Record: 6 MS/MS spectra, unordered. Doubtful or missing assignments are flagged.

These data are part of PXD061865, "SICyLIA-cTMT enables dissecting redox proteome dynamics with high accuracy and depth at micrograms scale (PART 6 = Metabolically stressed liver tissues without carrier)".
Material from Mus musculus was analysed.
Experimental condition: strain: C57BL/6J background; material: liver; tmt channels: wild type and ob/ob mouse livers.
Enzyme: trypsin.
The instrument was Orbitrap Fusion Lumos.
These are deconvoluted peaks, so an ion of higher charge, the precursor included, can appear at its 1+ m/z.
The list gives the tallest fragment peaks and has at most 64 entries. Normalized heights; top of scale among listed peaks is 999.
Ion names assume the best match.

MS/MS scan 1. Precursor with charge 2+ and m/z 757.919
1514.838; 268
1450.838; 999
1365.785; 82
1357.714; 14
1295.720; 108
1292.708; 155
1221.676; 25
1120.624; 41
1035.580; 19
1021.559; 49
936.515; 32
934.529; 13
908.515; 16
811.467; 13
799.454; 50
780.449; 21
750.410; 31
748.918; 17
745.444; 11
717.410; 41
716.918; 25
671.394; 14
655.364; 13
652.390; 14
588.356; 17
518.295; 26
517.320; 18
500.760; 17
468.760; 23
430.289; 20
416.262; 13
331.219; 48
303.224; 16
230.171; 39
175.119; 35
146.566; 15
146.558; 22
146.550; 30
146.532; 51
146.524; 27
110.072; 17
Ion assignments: y1 +R = 175.119, y3 +LQ = 416.262, y5 +HV = 652.390, y6 +Q = 780.449, b1 +(+229.16)-T = 331.219, b2 +V = 430.289, b3 +S = 517.320, b4 +A = 588.356, b7 2+ +M(+15.99)QH = 500.760, y8-CH4SO = 934.529, y9-CH4SO = 1021.559, y10-CH4SO = 1120.624, b5-CH4SO = 671.394, b6-CH4SO = 799.454, b7-CH4SO = 936.515, b8-CH4SO = 1035.580, a1 = 303.224, p-H2O 2+ = 748.918, p = 1514.838, immonium H = 110.072, cleaved tag = 230.171
Putative peptide: (+229.16)-TVSAM(+15.99)QHVLQR, probability 0.90
Matched intensity: 31%; Bonds covered: 9 of 10; Order not fixed by the main ion series: L9-Q10

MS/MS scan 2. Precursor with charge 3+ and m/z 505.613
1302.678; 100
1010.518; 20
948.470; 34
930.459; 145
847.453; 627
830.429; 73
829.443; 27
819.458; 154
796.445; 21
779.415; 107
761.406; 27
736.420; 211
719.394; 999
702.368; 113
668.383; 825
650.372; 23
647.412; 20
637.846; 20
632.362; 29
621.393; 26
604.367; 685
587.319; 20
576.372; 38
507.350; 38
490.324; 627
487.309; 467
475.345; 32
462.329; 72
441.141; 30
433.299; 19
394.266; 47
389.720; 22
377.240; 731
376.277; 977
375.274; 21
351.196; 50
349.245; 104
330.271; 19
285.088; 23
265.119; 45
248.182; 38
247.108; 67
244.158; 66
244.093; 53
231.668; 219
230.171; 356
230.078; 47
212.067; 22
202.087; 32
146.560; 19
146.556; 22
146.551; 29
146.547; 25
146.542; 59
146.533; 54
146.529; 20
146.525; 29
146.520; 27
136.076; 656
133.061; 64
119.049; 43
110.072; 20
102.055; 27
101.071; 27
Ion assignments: y1 +K(+229.16) = 376.277, y3 +YE = 668.383, y4 +Q = 796.445, b1 +(+229.16)-F = 377.240, b2 +I = 490.324, b3 +N = 604.367, b4 +D = 719.394, b5 +Q = 847.453, b6 +Y = 1010.518, y2-H2O = 487.309, y2-H2O 2+ = 244.158, y3-H2O = 650.372, y4-NH3 = 779.415, y4-H2O 2+ = 389.720, b4-NH3 = 702.368, b5-H2O = 829.443, b5-NH3 = 830.429, a1 = 349.245, a2 = 462.329, a3 = 576.372, a5 = 819.458, internal-ND = 230.078, internal-DQ = 244.093, immonium Q = 101.071, immonium E = 102.055, immonium Y = 136.076, cleaved tag = 230.171
Putative peptide: (+229.16)-FINDQYEK(+229.16), probability 0.99
Matched intensity: 82%; Bonds covered: 7 of 7; Order not fixed by the main ion series: none

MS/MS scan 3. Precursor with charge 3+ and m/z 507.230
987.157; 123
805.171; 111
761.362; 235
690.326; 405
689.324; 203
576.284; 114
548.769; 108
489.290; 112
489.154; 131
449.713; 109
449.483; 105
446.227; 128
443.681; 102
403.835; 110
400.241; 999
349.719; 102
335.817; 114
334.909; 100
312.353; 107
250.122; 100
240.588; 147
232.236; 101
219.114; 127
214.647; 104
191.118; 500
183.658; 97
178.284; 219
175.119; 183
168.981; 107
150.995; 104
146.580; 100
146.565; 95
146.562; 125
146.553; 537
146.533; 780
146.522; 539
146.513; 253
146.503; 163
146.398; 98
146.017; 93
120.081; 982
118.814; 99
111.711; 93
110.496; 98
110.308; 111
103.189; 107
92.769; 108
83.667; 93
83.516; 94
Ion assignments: nothing assigned
Putative peptide: not identified

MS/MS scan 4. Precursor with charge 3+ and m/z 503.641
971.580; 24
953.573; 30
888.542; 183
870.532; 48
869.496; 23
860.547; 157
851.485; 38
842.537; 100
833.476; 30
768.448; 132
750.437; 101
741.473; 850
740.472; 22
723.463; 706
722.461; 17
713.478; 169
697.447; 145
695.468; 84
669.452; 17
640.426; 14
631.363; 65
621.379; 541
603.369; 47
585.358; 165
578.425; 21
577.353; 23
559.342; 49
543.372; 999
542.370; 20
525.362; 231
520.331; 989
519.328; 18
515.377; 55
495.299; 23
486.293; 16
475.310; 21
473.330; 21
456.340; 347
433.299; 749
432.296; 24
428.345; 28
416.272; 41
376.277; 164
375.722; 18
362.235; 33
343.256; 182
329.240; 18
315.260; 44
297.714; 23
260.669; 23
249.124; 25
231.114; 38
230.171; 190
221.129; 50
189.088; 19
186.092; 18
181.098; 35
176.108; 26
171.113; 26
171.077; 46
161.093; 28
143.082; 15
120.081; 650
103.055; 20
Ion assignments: y1 +K(+229.16) = 376.277, y3 +GS = 520.331, y3 2+ = 260.669, y4 +T = 621.379, y5 +F = 768.448, b1 +(+229.16)-V = 329.240, b5 = 741.473, b6 +F = 888.542, y4-H2O = 603.369, y5-H2O = 750.437, y5-H2O 2+ = 375.722, b5-H2O = 723.463, b6-H2O = 870.532, b7-H2O = 971.580, a3 = 543.372, a5 = 713.478, a6 = 860.547, internal-GL = 171.113, internal-FT-CO = 221.129, internal-FT-H2O = 231.114, internal-FT = 249.124, immonium F = 120.081, cleaved tag = 230.171
Putative peptide: (+229.16)-VIEGLFTGSK(+229.16), probability 0.30

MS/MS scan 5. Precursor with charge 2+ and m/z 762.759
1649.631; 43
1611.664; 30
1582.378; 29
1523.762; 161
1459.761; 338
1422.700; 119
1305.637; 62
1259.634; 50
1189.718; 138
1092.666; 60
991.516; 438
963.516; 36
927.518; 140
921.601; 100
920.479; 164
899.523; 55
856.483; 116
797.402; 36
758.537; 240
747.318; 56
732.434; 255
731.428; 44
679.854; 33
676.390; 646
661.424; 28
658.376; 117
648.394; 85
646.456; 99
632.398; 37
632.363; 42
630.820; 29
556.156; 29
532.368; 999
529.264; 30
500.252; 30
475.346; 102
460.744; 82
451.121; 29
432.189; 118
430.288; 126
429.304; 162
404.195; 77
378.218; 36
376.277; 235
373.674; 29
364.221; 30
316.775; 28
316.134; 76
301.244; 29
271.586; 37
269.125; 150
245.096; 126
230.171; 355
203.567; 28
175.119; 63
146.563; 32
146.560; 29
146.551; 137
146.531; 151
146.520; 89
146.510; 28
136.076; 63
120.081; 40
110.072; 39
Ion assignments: nothing assigned
Putative peptide: unidentified

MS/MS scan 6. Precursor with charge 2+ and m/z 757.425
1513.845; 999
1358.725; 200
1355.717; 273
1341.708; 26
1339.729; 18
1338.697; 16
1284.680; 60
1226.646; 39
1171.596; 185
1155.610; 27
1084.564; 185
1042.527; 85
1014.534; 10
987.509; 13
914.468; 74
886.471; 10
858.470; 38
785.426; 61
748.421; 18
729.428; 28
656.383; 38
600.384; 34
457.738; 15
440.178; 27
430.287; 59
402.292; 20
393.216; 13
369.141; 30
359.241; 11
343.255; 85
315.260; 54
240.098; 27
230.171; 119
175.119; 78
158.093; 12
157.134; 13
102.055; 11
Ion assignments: nothing assigned
Putative peptide: unknown